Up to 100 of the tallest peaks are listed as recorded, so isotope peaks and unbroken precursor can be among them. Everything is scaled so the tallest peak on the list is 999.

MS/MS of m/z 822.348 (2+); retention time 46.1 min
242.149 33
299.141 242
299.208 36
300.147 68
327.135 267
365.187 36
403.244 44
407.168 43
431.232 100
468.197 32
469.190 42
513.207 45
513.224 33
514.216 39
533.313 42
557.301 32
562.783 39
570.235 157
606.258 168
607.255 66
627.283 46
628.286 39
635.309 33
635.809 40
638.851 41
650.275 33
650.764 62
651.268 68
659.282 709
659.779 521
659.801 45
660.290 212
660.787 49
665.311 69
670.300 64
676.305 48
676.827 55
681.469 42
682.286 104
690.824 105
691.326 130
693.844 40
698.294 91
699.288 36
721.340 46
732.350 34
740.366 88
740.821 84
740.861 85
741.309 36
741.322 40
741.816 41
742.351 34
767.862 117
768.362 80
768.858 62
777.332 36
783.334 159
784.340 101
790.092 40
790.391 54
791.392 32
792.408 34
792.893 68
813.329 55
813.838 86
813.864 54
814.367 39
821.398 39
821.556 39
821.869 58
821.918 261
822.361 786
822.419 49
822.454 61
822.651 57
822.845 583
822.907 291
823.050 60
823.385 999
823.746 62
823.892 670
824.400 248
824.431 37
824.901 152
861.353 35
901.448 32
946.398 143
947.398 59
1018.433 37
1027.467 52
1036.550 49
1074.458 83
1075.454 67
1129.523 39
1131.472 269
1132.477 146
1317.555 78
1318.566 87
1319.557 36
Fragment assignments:
365.19	y3
682.29	y5
783.33	y6
946.40	y7
1074.46	y9
1131.47	y10
1317.56	y11
659.28	y11²⁺
740.82	y12²⁺
327.14	b2
513.21	b3
570.24	b4
698.29	b6
861.35	b7
627.28	y11-CH4SO²⁺
650.28	y11-H2O²⁺
650.76	y11-NH3²⁺
299.14	a2
670.30	a6
813.84	prec-NH3²⁺
407.17	internal YWG
300.15	a2 isotope
651.27	y11-NH3²⁺ isotope
659.78	y11²⁺ isotope
741.32	y12²⁺ isotope
784.34	y6 isotope
947.40	y7 isotope
1075.45	y9 isotope
1132.48	y10 isotope
1318.57	y11 isotope
Putative IDs:
#1 YYWGGAYTW[Oxidation]DM[Oxidation]AK - 75%
Measured neutral mass: 1642.681 Da

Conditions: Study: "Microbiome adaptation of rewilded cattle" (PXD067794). Sample organism: Bos taurus. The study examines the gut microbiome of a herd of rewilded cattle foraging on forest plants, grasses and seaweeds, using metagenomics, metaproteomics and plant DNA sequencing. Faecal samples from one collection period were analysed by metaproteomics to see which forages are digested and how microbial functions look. Conditions of this sample: material: feces; setting: rewilded free-ranging herd, forest and coastal foraging; extract: microbial cell protein, in-gel tryptic digest. The proteins were cleaved with trypsin. Spectra were acquired on timsTOF Pro.